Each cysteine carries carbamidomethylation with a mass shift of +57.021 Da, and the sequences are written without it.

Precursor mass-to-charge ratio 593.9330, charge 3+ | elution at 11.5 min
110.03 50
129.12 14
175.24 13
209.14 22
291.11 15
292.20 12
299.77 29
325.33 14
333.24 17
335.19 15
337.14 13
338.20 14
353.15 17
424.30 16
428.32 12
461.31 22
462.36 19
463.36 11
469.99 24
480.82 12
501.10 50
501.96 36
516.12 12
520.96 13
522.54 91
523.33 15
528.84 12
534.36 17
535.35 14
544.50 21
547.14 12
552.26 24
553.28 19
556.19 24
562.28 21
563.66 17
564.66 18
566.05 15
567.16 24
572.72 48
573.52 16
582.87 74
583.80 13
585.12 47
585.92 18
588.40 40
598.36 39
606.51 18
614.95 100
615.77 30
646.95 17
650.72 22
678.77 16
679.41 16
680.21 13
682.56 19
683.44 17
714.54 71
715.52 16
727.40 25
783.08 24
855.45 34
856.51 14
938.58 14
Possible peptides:
- NTHAGAPEM(ox)GAEHQASR, very strong, 99%
Precursor error: +1.0 ppm | Matched intensity: 45% | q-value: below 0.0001 | Organism: Toxoplasma gondii | Order not fixed by the main ion series: N1-T2, G5-A6, P7-M9, G10-A11, A15-S16
Fragment matches: {"614.95": "y(11)++", "522.54": "y(15)+++", "582.87": "b(12)-H2O++", "714.54": "y(14)++", "110.03": "imm(H)", "598.36": "y(5)+", "855.45": "y(8)+", "299.77": "y(5)++", "727.40": "y(6)+", "783.08": "y(15)++", "552.26": "b(6)+", "461.31": "y(4)+", "333.24": "y(3)+", "353.15": "b(3)+", "424.30": "b(4)+", "678.77": "y(13)++", "335.19": "b(3)-H2O+ or y(9)+++", "856.51": "y(8)+ M+1", "175.24": "y(1)+", "428.32": "y(8)++"}

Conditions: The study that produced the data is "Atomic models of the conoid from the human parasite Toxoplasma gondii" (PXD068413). Species sampled: Toxoplasma gondii. Proteolytic enzyme: trypsin. Instrument = Orbitrap Eclipse. Fragment tolerance: 0.5 m/z.